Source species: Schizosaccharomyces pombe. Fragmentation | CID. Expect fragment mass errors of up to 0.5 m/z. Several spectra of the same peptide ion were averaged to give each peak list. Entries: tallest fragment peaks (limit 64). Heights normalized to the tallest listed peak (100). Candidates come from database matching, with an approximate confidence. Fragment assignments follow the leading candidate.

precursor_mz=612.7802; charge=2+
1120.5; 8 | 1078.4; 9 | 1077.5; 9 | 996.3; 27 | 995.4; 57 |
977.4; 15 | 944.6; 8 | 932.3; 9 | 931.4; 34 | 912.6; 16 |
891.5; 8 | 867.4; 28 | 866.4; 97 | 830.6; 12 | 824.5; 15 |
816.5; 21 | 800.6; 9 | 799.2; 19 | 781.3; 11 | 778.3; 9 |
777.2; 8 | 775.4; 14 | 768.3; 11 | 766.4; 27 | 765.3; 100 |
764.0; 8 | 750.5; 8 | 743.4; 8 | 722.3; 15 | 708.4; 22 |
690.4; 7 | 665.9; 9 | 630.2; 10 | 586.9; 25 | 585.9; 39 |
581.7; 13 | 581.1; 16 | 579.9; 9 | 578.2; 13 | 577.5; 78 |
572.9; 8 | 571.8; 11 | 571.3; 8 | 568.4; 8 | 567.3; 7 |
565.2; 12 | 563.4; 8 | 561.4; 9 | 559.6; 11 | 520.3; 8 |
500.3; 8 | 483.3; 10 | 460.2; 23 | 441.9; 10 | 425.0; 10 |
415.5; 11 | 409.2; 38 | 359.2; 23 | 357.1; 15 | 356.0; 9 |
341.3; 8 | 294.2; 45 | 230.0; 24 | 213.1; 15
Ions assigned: y_6 (765.3), y_7 (866.4), y_8 (995.4), y_2 (294.2), y_3 (409.2), b_8 (931.4), y_7 iso1 (867.4), y_6 iso1 (766.4), y_8 iso1 (996.3), b_2 (230.0), b_4 (460.2), b_3 (359.2), y_5 (708.4), b_7 (816.5), b_2-NH3 (213.1), y_4-NH3 (578.2), b_6 (630.2), b_8 iso1 (932.3), b_3-H2O (341.3), b_5-NH3 (500.3), y_5-H2O (690.4)
Best match: NDETGLWDFK
Assignment confidence: 99%
Not ruled out: none
Mods: none; Chemical formula: C55H77N13O19; Taxon: Schizosaccharomyces pombe